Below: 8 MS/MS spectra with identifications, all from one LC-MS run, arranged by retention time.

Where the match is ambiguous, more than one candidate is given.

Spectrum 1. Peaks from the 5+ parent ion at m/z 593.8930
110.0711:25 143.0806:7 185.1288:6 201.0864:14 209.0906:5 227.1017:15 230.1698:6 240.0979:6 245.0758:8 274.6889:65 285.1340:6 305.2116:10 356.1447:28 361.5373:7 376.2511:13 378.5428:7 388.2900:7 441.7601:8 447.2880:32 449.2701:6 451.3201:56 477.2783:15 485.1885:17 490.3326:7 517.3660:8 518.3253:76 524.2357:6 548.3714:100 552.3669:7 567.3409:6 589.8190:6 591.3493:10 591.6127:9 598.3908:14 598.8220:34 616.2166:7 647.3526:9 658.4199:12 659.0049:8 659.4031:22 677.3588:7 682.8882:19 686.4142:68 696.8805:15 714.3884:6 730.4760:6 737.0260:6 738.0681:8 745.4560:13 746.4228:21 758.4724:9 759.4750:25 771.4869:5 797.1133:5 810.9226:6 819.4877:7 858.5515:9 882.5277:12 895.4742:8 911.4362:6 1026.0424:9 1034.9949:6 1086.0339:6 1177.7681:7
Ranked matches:
#1 (+304.21)-AAAPAPEEEMDEC(+57.02)EQALAAEPK(+304.21): 90%
PTMs: a TMTpro tag on the N-terminus, carbamidomethylation on C13 and a TMTpro tag on K22; Monoisotopic mass: 2964.4342 Da; Precursor error: -1.9 ppm; Share of listed intensity explained: 57%; Cleavages seen: 7 of 21; Protein's organism: Homo sapiens; Order not shown by the fragments: P4-A5, P6-L17, A18-E20
Peak annotations:
110.0711 25 ?
143.0806 7 internal AA
185.1288 6 internal AL
201.0864 14 internal AE
209.0906 5 internal PE-18
227.1017 15 internal PE
230.1698 6 ?
240.0979 6 ?
245.0758 8 internal DE
274.6889 65 y2^2
285.1340 6 ?
305.2116 10 cleaved tag
356.1447 28 internal PEE
361.5373 7 ?
376.2511 13 b1
378.5428 7 ?
388.2900 7 ?
441.7601 8 ?
447.2880 32 b2
449.2701 6 ?
451.3201 56 y1
477.2783 15 ?
485.1885 17 internal PEEE
490.3326 7 a3
517.3660 8 ?
518.3253 76 b3
524.2357 6 internal PAPEE
548.3714 100 y2
552.3669 7 ?
567.3409 6 ?
589.8190 6 ?
591.3493 10 ?
591.6127 9 ?
598.3908 14 ?
598.8220 34 ?
616.2166 7 ?
647.3526 9 ?
658.4199 12 a5
659.0049 8 ?
659.4031 22 y3-18
677.3588 7 ?
682.8882 19 ?
686.4142 68 b5
696.8805 15 ?
714.3884 6 ?
730.4760 6 ?
737.0260 6 ?
738.0681 8 ?
745.4560 13 ?
746.4228 21 ?
758.4724 9 ?
759.4750 25 ?
771.4869 5 ?
797.1133 5 ?
810.9226 6 ?
819.4877 7 y5
858.5515 9 ?
882.5277 12 ?
895.4742 8 ?
911.4362 6 ?
1026.0424 9 ?
1034.9949 6 ?
1086.0339 6 ?
1177.7681 7 ?

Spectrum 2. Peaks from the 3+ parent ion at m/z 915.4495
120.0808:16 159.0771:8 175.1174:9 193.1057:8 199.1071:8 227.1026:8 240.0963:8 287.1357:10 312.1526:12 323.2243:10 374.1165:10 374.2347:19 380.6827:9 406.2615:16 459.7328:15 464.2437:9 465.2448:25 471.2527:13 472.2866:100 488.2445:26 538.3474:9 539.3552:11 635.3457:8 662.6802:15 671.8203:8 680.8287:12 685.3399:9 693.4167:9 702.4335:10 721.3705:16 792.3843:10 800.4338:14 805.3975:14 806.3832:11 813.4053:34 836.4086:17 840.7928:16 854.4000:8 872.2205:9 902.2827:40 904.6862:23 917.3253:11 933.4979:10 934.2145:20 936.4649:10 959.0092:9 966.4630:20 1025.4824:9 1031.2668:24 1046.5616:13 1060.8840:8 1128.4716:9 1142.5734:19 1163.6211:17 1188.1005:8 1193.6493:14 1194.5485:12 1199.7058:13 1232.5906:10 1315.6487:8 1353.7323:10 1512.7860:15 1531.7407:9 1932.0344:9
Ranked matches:
#1 (+304.21)-C(+57.02)PENLGEQQLESLEPEDPSLR: 90%
PTMs: a TMTpro tag on the N-terminus and carbamidomethylation on C1; Monoisotopic mass: 2743.3295 Da; Precursor error: -1.0 ppm; Share of listed intensity explained: 24%; Cleavages seen: 8 of 20; Protein's organism: Homo sapiens; Order not shown by the fragments: P2-E3, L5-Q8, Q9-E11, S12-E14, P15-D17, P18-L20
Peak annotations:
120.0808 16 ?
159.0771 8 ?
175.1174 9 y1
193.1057 8 ?
199.1071 8 ?
227.1026 8 ?
240.0963 8 ?
287.1357 10 ?
312.1526 12 ?
323.2243 10 ?
374.1165 10 ?
374.2347 19 ?
380.6827 9 ?
406.2615 16 ?
459.7328 15 ?
464.2437 9 ?
465.2448 25 b1
471.2527 13 ?
472.2866 100 y4
488.2445 26 ?
538.3474 9 ?
539.3552 11 ?
635.3457 8 ?
662.6802 15 ?
671.8203 8 ?
680.8287 12 ?
685.3399 9 y18^3
693.4167 9 ?
702.4335 10 ?
721.3705 16 ?
792.3843 10 ?
800.4338 14 ?
805.3975 14 b4
806.3832 11 ?
813.4053 34 y7
836.4086 17 ?
840.7928 16 ?
854.4000 8 ?
872.2205 9 ?
902.2827 40 ?
904.6862 23 ?
917.3253 11 ?
933.4979 10 ?
934.2145 20 ?
936.4649 10 ?
959.0092 9 ?
966.4630 20 ?
1025.4824 9 ?
1031.2668 24 ?
1046.5616 13 ?
1060.8840 8 ?
1128.4716 9 ?
1142.5734 19 y10
1163.6211 17 ?
1188.1005 8 ?
1193.6493 14 ?
1194.5485 12 ?
1199.7058 13 ?
1232.5906 10 b8
1315.6487 8 ?
1353.7323 10 ?
1512.7860 15 ?
1531.7407 9 ?
1932.0344 9 ?

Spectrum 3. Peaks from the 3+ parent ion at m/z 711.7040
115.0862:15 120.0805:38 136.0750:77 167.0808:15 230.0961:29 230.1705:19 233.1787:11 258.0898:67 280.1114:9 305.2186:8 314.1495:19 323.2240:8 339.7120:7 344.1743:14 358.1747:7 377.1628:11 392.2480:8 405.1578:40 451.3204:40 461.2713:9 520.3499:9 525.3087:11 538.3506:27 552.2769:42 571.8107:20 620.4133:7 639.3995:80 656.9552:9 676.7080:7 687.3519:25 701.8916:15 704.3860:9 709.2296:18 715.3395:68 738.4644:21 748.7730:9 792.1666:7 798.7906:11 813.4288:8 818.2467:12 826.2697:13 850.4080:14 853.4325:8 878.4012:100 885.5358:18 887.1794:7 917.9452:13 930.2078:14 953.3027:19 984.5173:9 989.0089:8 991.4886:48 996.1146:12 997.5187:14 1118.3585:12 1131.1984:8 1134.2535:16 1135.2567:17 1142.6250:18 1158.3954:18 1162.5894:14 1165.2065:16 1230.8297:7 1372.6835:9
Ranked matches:
#1 (+304.21)-SC(+57.02)YYLPC(+57.02)FVTSK(+304.21): 99%
PTMs: a TMTpro tag on the N-terminus, carbamidomethylation on C2, carbamidomethylation on C7 and a TMTpro tag on K12; Monoisotopic mass: 2132.0932 Da; Precursor error: -1.4 ppm; Share of listed intensity explained: 60%; Cleavages seen: 10 of 11; Protein's organism: Homo sapiens; Order not shown by the fragments: P6-C7
Peak annotations:
115.0862 15 ?
120.0805 38 immonium F
136.0750 77 immonium Y
167.0808 15 ?
230.0961 29 internal PC(+57.02)-28
230.1705 19 ?
233.1787 11 ?
258.0898 67 internal PC(+57.02)
280.1114 9 ?
305.2186 8 ?
314.1495 19 ?
323.2240 8 ?
339.7120 7 ?
344.1743 14 ?
358.1747 7 ?
377.1628 11 ?
392.2480 8 b1
405.1578 40 internal PC(+57.02)F
451.3204 40 y1
461.2713 9 ?
520.3499 9 ?
525.3087 11 ?
538.3506 27 y2
552.2769 42 b2
571.8107 20 y7^2
620.4133 7 ?
639.3995 80 y3
656.9552 9 ?
676.7080 7 ?
687.3519 25 a3
701.8916 15 ?
704.3860 9 ?
709.2296 18 ?
715.3395 68 b3
738.4644 21 y4
748.7730 9 ?
792.1666 7 ?
798.7906 11 ?
813.4288 8 ?
818.2467 12 ?
826.2697 13 ?
850.4080 14 a4
853.4325 8 ?
878.4012 100 b4
885.5358 18 y5
887.1794 7 ?
917.9452 13 ?
930.2078 14 ?
953.3027 19 ?
984.5173 9 ?
989.0089 8 ?
991.4886 48 b5
996.1146 12 ?
997.5187 14 ?
1118.3585 12 ?
1131.1984 8 ?
1134.2535 16 ?
1135.2567 17 ?
1142.6250 18 y7
1158.3954 18 ?
1162.5894 14 ?
1165.2065 16 ?
1230.8297 7 ?
1372.6835 9 ?

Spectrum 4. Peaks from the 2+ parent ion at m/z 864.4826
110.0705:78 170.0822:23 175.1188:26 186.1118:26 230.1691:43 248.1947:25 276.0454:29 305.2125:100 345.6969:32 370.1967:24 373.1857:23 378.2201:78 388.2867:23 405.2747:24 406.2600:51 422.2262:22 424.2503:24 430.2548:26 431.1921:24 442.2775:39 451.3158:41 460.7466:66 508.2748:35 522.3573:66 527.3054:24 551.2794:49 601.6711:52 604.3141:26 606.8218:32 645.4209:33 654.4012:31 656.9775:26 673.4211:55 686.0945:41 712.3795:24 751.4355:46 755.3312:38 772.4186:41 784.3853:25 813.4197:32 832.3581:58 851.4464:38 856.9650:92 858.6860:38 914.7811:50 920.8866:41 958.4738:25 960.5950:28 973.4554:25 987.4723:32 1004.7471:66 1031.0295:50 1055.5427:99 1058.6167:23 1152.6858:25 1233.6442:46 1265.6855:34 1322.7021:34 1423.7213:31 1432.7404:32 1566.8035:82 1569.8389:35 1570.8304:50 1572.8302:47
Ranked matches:
#1 (+304.21)-TGPLPWPAGFQPR: 90%
PTMs: a TMTpro tag on the N-terminus; Monoisotopic mass: 1726.9480 Da; Precursor error: +1.6 ppm; Share of listed intensity explained: 19%; Cleavages seen: 7 of 12; Protein's organism: Homo sapiens; Order not shown by the fragments: P3-L4, P7-A8, G9-P12
Peak annotations:
110.0705 78 ?
170.0822 23 ?
175.1188 26 y1
186.1118 26 ?
230.1691 43 ?
248.1947 25 ?
276.0454 29 ?
305.2125 100 cleaved tag
345.6969 32 ?
370.1967 24 ?
373.1857 23 ?
378.2201 78 ?
388.2867 23 ?
405.2747 24 ?
406.2600 51 b1
422.2262 22 ?
424.2503 24 ?
430.2548 26 ?
431.1921 24 ?
442.2775 39 ?
451.3158 41 ?
460.7466 66 ?
508.2748 35 ?
522.3573 66 ?
527.3054 24 ?
551.2794 49 ?
601.6711 52 ?
604.3141 26 y5
606.8218 32 ?
645.4209 33 ?
654.4012 31 ?
656.9775 26 ?
673.4211 55 b4
686.0945 41 ?
712.3795 24 ?
751.4355 46 ?
755.3312 38 ?
772.4186 41 y7
784.3853 25 ?
813.4197 32 ?
832.3581 58 ?
851.4464 38 ?
856.9650 92 ?
858.6860 38 ?
914.7811 50 ?
920.8866 41 ?
958.4738 25 y8
960.5950 28 ?
973.4554 25 ?
987.4723 32 ?
1004.7471 66 ?
1031.0295 50 ?
1055.5427 99 y9
1058.6167 23 ?
1152.6858 25 ?
1233.6442 46 ?
1265.6855 34 y11
1322.7021 34 y12
1423.7213 31 ?
1432.7404 32 ?
1566.8035 82 ?
1569.8389 35 ?
1570.8304 50 ?
1572.8302 47 ?

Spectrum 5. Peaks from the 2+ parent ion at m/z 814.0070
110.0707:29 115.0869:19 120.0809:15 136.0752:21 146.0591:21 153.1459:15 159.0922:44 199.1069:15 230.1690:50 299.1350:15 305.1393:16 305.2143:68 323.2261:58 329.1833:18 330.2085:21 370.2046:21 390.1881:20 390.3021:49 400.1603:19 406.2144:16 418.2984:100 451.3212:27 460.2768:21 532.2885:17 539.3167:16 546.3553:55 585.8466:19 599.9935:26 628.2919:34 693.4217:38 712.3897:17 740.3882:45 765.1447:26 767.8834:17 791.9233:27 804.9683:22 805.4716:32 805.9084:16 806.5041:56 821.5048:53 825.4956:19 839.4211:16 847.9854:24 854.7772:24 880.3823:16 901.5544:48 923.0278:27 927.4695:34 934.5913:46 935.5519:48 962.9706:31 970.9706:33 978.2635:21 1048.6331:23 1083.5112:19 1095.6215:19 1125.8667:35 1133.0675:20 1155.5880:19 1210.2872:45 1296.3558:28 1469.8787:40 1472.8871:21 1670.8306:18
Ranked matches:
#1 (+304.21)-LQFLELQK(+304.21): 99%
PTMs: a TMTpro tag on the N-terminus and a TMTpro tag on K8; Monoisotopic mass: 1626.0002 Da; Precursor error: -0.4 ppm; Share of listed intensity explained: 31%; Cleavages seen: 7 of 7; Protein's organism: Homo sapiens; Order not shown by the fragments: none
Peak annotations:
110.0707 29 ?
115.0869 19 ?
120.0809 15 immonium F
136.0752 21 ?
146.0591 21 ?
153.1459 15 ?
159.0922 44 ?
199.1069 15 ?
230.1690 50 ?
299.1350 15 ?
305.1393 16 ?
305.2143 68 cleaved tag
323.2261 58 ?
329.1833 18 ?
330.2085 21 ?
370.2046 21 ?
390.1881 20 ?
390.3021 49 a1
400.1603 19 ?
406.2144 16 ?
418.2984 100 b1
451.3212 27 y1
460.2768 21 ?
532.2885 17 ?
539.3167 16 ?
546.3553 55 b2
585.8466 19 ?
599.9935 26 ?
628.2919 34 ?
693.4217 38 b3
712.3897 17 ?
740.3882 45 ?
765.1447 26 ?
767.8834 17 ?
791.9233 27 ?
804.9683 22 ?
805.4716 32 ?
805.9084 16 ?
806.5041 56 b4
821.5048 53 y4
825.4956 19 ?
839.4211 16 ?
847.9854 24 ?
854.7772 24 ?
880.3823 16 ?
901.5544 48 ?
923.0278 27 ?
927.4695 34 ?
934.5913 46 y5
935.5519 48 b5
962.9706 31 ?
970.9706 33 ?
978.2635 21 ?
1048.6331 23 b6
1083.5112 19 ?
1095.6215 19 ?
1125.8667 35 ?
1133.0675 20 ?
1155.5880 19 ?
1210.2872 45 ?
1296.3558 28 ?
1469.8787 40 ?
1472.8871 21 ?
1670.8306 18 ?

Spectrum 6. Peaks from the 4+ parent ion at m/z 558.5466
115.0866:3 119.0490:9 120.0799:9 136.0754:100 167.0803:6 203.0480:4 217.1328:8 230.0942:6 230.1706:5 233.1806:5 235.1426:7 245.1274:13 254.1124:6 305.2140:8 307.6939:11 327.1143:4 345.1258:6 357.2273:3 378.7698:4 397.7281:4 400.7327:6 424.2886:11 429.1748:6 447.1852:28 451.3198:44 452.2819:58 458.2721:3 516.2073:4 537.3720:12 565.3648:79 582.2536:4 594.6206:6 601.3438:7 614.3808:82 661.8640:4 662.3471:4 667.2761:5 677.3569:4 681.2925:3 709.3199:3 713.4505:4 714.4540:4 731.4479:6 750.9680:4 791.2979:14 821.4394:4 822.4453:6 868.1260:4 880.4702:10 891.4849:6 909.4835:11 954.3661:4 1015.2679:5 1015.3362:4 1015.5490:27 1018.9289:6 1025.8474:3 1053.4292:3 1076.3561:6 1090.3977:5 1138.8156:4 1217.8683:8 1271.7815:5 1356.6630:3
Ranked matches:
#1 (+304.21)-FIPC(+57.02)SPFSDYVYK(+304.21): 99%
PTMs: a TMTpro tag on the N-terminus, carbamidomethylation on C4 and a TMTpro tag on K13; Monoisotopic mass: 2230.1630 Da; Precursor error: -2.5 ppm; Share of listed intensity explained: 65%; Cleavages seen: 7 of 12; Protein's organism: Homo sapiens; Order not shown by the fragments: P3-C4, P6-Y10
Peak annotations:
115.0866 3 ?
119.0490 9 ?
120.0799 9 immonium F
136.0754 100 immonium Y
167.0803 6 ?
203.0480 4 ?
217.1328 8 internal PF-28
230.0942 6 ?
230.1706 5 ?
233.1806 5 ?
235.1426 7 ?
245.1274 13 internal PF
254.1124 6 ?
305.2140 8 cleaved tag
307.6939 11 y2^2
327.1143 4 ?
345.1258 6 ?
357.2273 3 y3^2
378.7698 4 ?
397.7281 4 ?
400.7327 6 ?
424.2886 11 a1
429.1748 6 ?
447.1852 28 internal PFSD
451.3198 44 y1
452.2819 58 b1
458.2721 3 ?
516.2073 4 ?
537.3720 12 a2
565.3648 79 b2
582.2536 4 ?
594.6206 6 ?
601.3438 7 ?
614.3808 82 y2
661.8640 4 ?
662.3471 4 ?
667.2761 5 ?
677.3569 4 ?
681.2925 3 ?
709.3199 3 internal PFSDYV
713.4505 4 y3
714.4540 4 ?
731.4479 6 ?
750.9680 4 ?
791.2979 14 ?
821.4394 4 ?
822.4453 6 b4
868.1260 4 ?
880.4702 10 ?
891.4849 6 ?
909.4835 11 b5
954.3661 4 ?
1015.2679 5 ?
1015.3362 4 ?
1015.5490 27 ?
1018.9289 6 ?
1025.8474 3 ?
1053.4292 3 ?
1076.3561 6 ?
1090.3977 5 ?
1138.8156 4 ?
1217.8683 8 ?
1271.7815 5 ?
1356.6630 3 ?

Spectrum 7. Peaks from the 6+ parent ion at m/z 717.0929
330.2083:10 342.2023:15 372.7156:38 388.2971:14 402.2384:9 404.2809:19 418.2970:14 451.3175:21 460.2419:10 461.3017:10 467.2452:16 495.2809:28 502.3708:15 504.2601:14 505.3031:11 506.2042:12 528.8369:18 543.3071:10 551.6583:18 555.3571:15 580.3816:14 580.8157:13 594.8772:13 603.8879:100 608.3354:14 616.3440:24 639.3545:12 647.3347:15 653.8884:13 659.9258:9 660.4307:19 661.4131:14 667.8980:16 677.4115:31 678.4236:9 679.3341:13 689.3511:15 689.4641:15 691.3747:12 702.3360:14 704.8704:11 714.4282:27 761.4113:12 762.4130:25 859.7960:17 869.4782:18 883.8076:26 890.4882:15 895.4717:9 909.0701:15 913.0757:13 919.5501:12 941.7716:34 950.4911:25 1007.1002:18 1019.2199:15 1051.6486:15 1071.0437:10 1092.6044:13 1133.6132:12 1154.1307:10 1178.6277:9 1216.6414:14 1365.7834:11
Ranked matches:
#1 (+304.21)-VAEGTQVLELPFK(+304.21)GDDITMVLILPK(+304.21)PEK(+304.21): 90%
PTMs: a TMTpro tag on the N-terminus, a TMTpro tag on K13, a TMTpro tag on K25 and a TMTpro tag on K28; Monoisotopic mass: 4296.5165 Da; Precursor error: -0.6 ppm; Share of listed intensity explained: 24%; Cleavages seen: 7 of 27; Protein's organism: Homo sapiens; Order not shown by the fragments: A2-Q6, V7-I22, P26-E27
Peak annotations:
330.2083 10 y3-18^2
342.2023 15 internal VLE
372.7156 38 ?
388.2971 14 ?
402.2384 9 ?
404.2809 19 b1
418.2970 14 ?
451.3175 21 y1
460.2419 10 ?
461.3017 10 ?
467.2452 16 ?
495.2809 28 ?
502.3708 15 ?
504.2601 14 ?
505.3031 11 ?
506.2042 12 ?
528.8369 18 ?
543.3071 10 ?
551.6583 18 ?
555.3571 15 y4^2
580.3816 14 ?
580.8157 13 ?
594.8772 13 y5-18^2
603.8879 100 y5^2
608.3354 14 ?
616.3440 24 ?
639.3545 12 ?
647.3347 15 ?
653.8884 13 ?
659.9258 9 ?
660.4307 19 y6^2
661.4131 14 ?
667.8980 16 ?
677.4115 31 y3
678.4236 9 ?
679.3341 13 ?
689.3511 15 ?
689.4641 15 ?
691.3747 12 ?
702.3360 14 ?
704.8704 11 ?
714.4282 27 ?
761.4113 12 ?
762.4130 25 ?
859.7960 17 ?
869.4782 18 ?
883.8076 26 ?
890.4882 15 b6
895.4717 9 ?
909.0701 15 ?
913.0757 13 ?
919.5501 12 ?
941.7716 34 ?
950.4911 25 ?
1007.1002 18 ?
1019.2199 15 ?
1051.6486 15 ?
1071.0437 10 ?
1092.6044 13 ?
1133.6132 12 ?
1154.1307 10 ?
1178.6277 9 ?
1216.6414 14 ?
1365.7834 11 ?

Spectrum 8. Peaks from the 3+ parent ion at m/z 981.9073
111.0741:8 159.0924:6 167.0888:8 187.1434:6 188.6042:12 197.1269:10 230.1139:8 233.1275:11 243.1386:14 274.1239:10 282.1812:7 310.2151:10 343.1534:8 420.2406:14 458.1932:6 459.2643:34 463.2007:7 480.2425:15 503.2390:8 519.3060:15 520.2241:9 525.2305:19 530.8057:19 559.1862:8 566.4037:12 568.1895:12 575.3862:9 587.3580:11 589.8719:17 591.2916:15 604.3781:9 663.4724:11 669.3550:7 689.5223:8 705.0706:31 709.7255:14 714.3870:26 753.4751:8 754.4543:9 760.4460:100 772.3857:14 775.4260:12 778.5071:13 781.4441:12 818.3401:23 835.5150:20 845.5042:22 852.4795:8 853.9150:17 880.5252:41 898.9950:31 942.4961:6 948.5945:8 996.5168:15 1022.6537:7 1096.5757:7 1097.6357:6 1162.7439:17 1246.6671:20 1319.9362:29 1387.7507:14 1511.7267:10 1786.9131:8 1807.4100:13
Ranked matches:
#1 (+304.21)-K(+304.21)GDLSPAELMMLTIGDVIK(+304.21): 90%
PTMs: a TMTpro tag on the N-terminus, a TMTpro tag on K1 and a TMTpro tag on K19; Monoisotopic mass: 2942.7006 Da; Precursor error: -0.2 ppm; Share of listed intensity explained: 19%; Cleavages seen: 7 of 18; Protein's organism: Homo sapiens; Order not shown by the fragments: K1-L4, S5-L9, L12-T13, V17-K19
Peak annotations:
111.0741 8 ?
159.0924 6 ?
167.0888 8 ?
187.1434 6 ?
188.6042 12 ?
197.1269 10 ?
230.1139 8 ?
233.1275 11 ?
243.1386 14 ?
274.1239 10 ?
282.1812 7 ?
310.2151 10 ?
343.1534 8 ?
420.2406 14 ?
458.1932 6 ?
459.2643 34 ?
463.2007 7 ?
480.2425 15 ?
503.2390 8 ?
519.3060 15 ?
520.2241 9 ?
525.2305 19 ?
530.8057 19 ?
559.1862 8 ?
566.4037 12 ?
568.1895 12 ?
575.3862 9 ?
587.3580 11 ?
589.8719 17 ?
591.2916 15 ?
604.3781 9 ?
663.4724 11 y3
669.3550 7 ?
689.5223 8 ?
705.0706 31 ?
709.7255 14 ?
714.3870 26 ?
753.4751 8 ?
754.4543 9 ?
760.4460 100 b9^2
772.3857 14 ?
775.4260 12 ?
778.5071 13 y4
781.4441 12 ?
818.3401 23 ?
835.5150 20 y5
845.5042 22 ?
852.4795 8 ?
853.9150 17 ?
880.5252 41 ?
898.9950 31 ?
942.4961 6 ?
948.5945 8 y6
996.5168 15 ?
1022.6537 7 b4
1096.5757 7 ?
1097.6357 6 ?
1162.7439 17 y8
1246.6671 20 ?
1319.9362 29 ?
1387.7507 14 ?
1511.7267 10 ?
1786.9131 8 ?
1807.4100 13 ?

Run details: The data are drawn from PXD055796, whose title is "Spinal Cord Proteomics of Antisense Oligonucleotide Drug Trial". This sample is of Homo sapiens origin. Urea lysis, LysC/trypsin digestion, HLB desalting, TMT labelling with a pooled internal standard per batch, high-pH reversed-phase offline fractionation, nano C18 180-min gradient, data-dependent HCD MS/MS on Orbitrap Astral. Sample conditions: run type: fraction series; material: spinal cord tissue; extract: high-pH reversed-phase peptide fraction; fraction: 28. Cleavage enzyme: trypsin. Spectra were recorded on Orbitrap Astral using HCD fragmentation.